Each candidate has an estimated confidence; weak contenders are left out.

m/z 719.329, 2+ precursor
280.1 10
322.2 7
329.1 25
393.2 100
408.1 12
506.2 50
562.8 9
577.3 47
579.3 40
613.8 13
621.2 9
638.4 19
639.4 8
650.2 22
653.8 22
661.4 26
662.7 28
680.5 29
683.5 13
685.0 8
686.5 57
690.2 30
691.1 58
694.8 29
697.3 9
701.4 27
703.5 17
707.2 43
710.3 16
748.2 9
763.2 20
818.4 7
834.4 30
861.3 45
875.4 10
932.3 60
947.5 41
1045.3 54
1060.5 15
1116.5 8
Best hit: [+42.0106]-AS[+79.9663]PQGGQIAIAM[+15.9949]R
Reliability: confident
PTMs: acetylation on the N-terminus, phosphorylation on S2 and oxidation on M12 | Elemental formula: C56H97N18O22PS | Bond coverage: 10 of 12 | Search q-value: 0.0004 | Organism: Homo sapiens | Measured neutral mass: 1436.643 Da
Assignments: b3-H3PO4 at 280.1, y2 at 322.2, y3 at 393.2, b4-H3PO4 at 408.1, y4 at 506.2, y5 at 577.3, y11 2+ at 579.3, y12-H3PO4 2+ at 613.8, b7-H3PO4 at 650.2, y12-H2O 2+ at 653.8, y12 2+ at 662.7, y6 at 690.2, p-H2O 2+ at 710.3, b7 at 748.2, b8-H3PO4 at 763.2, y7 at 818.4, b9-H3PO4 at 834.4, b8 at 861.3, y8 at 875.4, y9 or b9 at 932.3, b10-H3PO4 at 947.5, b10 at 1045.3, y10 at 1060.5, b11 at 1116.5

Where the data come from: The sample is from Homo sapiens. Conditions of this sample: strain: HEK293T; material: cells; extract: phosphopeptide enrichment (Fe-NTA); fraction: 3. The enzyme used for digestion was trypsin. Which instrument and fragmentation? Orbitrap Fusion Lumos and CID. MS2 resolution: low (0.5 m/z tolerance).